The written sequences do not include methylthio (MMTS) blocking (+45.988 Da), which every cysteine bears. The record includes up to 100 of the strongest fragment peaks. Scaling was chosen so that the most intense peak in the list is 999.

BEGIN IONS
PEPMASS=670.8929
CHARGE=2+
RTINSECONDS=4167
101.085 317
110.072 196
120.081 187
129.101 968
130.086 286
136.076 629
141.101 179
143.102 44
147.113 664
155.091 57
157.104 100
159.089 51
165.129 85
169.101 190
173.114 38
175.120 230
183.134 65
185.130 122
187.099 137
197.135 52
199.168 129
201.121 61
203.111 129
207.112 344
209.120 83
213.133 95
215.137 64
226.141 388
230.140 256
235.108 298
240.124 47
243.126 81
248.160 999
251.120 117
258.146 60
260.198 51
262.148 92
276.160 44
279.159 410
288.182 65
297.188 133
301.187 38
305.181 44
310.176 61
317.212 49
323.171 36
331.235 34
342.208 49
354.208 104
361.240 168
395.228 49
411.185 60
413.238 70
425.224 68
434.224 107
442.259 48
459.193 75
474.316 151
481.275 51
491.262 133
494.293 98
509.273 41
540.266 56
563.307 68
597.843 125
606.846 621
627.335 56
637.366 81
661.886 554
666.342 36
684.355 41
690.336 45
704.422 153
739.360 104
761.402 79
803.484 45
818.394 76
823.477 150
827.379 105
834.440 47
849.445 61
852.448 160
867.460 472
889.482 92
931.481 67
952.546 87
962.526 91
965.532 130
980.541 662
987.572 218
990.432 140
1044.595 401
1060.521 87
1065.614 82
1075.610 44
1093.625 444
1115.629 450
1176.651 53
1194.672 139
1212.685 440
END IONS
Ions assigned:
| m/z | ion |
|---|---|
| 147.113 | y1 +K |
| 248.160 | y2 +T |
| 361.240 | y3 +I |
| 704.422 | y6 +TEL |
| 803.484 | y7 +V |
| 987.572 | y9 +PS |
| 494.293 | y9²⁺ |
| 1044.595 | y10 +G |
| 1115.629 | y11 +A |
| 1212.685 | y12 +P |
| 606.846 | y12²⁺ |
| 297.188 | b3 +KPA |
| 637.366 | b7 |
| 867.460 | b9 +TE |
| 980.541 | b10 +L |
| 1093.625 | b11 +I |
| 1194.672 | b12 +T |
| 597.843 | b12²⁺ |
| 129.101 | y1-H2O |
| 130.086 | y1-NH3 |
| 849.445 | b9-H2O |
| 425.224 | b9-H2O²⁺ |
| 962.526 | b10-H2O |
| 1075.610 | b11-H2O |
| 1176.651 | b12-H2O |
| 952.546 | a10 |
| 661.886 | precursor-H2O²⁺ |
| 215.137 | internal-IT |
| 323.171 | internal-PAGP |
| 509.273 | internal-PAGPSV |
| 627.335 | internal-PSVTEL |
Peptide call: KPAGPSVTELITK (firm)
Mods: none; Molecular formula: C60H105N15O19; Theoretical neutral mass: 1339.7711 Da; Error: +0.1 ppm; Cleavages seen: 10 of 12

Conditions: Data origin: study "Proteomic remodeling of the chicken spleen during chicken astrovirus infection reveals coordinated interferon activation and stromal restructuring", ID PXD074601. In terms of species, the sample is from Gallus gallus. Recorded for this sample: strain: specific-pathogen-free White Leghorn; material: spleen; time: 4 days post-infection. Digestion protease: trypsin. The experiment used Q Exactive as its mass spectrometer.